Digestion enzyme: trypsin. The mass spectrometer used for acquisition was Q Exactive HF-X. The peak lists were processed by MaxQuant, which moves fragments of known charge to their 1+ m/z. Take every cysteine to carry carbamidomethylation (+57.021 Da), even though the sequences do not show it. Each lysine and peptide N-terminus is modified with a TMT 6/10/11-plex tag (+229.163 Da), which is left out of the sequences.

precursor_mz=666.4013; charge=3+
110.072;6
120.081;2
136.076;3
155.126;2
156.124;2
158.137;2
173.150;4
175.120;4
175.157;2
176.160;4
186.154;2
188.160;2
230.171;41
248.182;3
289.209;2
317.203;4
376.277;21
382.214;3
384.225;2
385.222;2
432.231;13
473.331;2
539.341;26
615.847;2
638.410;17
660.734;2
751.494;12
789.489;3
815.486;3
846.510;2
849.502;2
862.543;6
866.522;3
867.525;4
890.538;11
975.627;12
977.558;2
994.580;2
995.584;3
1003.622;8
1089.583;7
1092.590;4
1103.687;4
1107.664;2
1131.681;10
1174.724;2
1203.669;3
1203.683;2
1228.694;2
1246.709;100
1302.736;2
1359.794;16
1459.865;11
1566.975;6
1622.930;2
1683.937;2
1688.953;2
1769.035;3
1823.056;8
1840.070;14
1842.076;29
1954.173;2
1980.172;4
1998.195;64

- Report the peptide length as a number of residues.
  A total of 11 residues.

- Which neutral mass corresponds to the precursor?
  That works out to 1996.182 Da: (m/z − 1.00728) × 3.

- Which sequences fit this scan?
  SDKTLQDIVYK 0.99

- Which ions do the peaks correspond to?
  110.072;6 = ?
120.081;2 = ?
136.076;3 = imm Y
155.126;2 = ?
156.124;2 = ?
158.137;2 = ?
173.150;4 = ?
175.120;4 = ?
175.157;2 = ?
176.160;4 = ?
186.154;2 = ?
188.160;2 = ?
230.171;41 = whole tag
248.182;3 = ?
289.209;2 = a1
317.203;4 = b1
376.277;21 = y1
382.214;3 = ?
384.225;2 = ?
385.222;2 = ?
432.231;13 = b2
473.331;2 = ?
539.341;26 = y2
615.847;2 = ?
638.410;17 = y3
660.734;2 = precursor-NH3^3
751.494;12 = y4
789.489;3 = b3
815.486;3 = ?
846.510;2 = ?
849.502;2 = y5-NH3
862.543;6 = a4
866.522;3 = y5
867.525;4 = ?
890.538;11 = b4
975.627;12 = a5
977.558;2 = y6-NH3
994.580;2 = y6
995.584;3 = ?
1003.622;8 = b5
1089.583;7 = ?
1092.590;4 = ?
1103.687;4 = a6
1107.664;2 = y7
1131.681;10 = b6
1174.724;2 = ?
1203.669;3 = ?
1203.683;2 = ?
1228.694;2 = b7-H2O
1246.709;100 = b7
1302.736;2 = ?
1359.794;16 = b8
1459.865;11 = ?
1566.975;6 = ?
1622.930;2 = ?
1683.937;2 = ?
1688.953;2 = ?
1769.035;3 = ?
1823.056;8 = ?
1840.070;14 = ?
1842.076;29 = ?
1954.173;2 = ?
1980.172;4 = ?
1998.195;64 = ?

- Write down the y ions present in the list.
  y1, y2, y3, y4, y5, y6 and y7.